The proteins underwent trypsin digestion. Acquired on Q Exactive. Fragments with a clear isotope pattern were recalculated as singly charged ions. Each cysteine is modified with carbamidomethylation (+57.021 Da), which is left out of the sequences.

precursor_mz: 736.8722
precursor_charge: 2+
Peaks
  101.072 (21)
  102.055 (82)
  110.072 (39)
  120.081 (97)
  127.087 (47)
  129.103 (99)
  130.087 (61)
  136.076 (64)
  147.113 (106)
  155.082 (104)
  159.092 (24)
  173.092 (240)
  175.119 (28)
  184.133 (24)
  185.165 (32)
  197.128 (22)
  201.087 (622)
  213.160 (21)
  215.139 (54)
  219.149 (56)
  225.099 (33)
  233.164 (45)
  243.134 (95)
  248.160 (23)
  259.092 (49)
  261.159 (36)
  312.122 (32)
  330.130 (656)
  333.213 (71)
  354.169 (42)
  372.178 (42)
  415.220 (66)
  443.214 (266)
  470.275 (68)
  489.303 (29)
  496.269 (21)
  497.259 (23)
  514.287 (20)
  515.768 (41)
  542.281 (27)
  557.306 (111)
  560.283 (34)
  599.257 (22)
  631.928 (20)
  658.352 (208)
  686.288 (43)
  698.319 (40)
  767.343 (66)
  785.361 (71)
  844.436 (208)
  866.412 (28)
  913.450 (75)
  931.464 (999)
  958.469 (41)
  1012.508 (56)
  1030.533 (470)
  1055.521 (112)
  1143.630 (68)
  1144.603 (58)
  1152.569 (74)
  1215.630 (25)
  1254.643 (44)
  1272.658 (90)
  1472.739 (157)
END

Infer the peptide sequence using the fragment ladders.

Precursor m/z = 736.8722, charge = 2+, neutral mass = 1471.730 Da.

Starting from water plus a proton (19.018), the y series reads from the C-terminus:
y1 147.113: +128.095 = K
y3 333.213: +186.100 = a gap that may be S + V (this step gives no order)
y4 470.275: +137.062 = H
y5 557.306: +87.031 = S
y6 658.352: +101.046 = T
y7 844.436: +186.084 = W
y8 931.464: +87.028 = S
y9 1030.533: +99.069 = V
y11 1272.658: +242.125 = a gap that may be E + L/I, or K + N (this step gives no order)
Spacing between the final y ion and MH+: 200.08 = a gap that may be A + E (this step gives no order)

Reading the b ions from the N-terminus, with a proton (1.007) as the start:
b2 201.087: +200.080 = a gap that may be A + E (this step gives no order)
b3 330.130: +129.043 = E
b4 443.214: +113.084 = L/I
b5 542.281: +99.067 = V

From these steps alone: [200.080]ELVSWTSH[186.100]K. I and L are not distinguished.

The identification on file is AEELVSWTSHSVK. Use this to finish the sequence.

The gap of 200.080 is AE, calculated 200.080.
The gap of 186.100 is SV, calculated 186.100.
The peptide's calculated mass is 1471.731 Da.

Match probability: 99%
Identified fragments:
y1 147.113
y3 333.213
y4 470.275
y5 557.306
y6 658.352
y7 844.436
y8 931.464
y9 1030.533
y9^2 515.768
y11 1272.658
b2 201.087
b3 330.130
b4 443.214
b5 542.281
y1-18 129.103
y1-17 130.087
y8-18 913.450
y11-18 1254.643
b3-18 312.122
a2 173.092
a4 415.220
a5 514.287
precursor 1472.739
internal LV-28 185.165
internal LV 213.160
internal EL-28 215.139
internal SH 225.099
internal EL 243.134
internal EE 259.092
internal EEL-18 354.169
internal EEL 372.178
Imm-E 102.055
Imm-H 110.072
Imm-W 159.092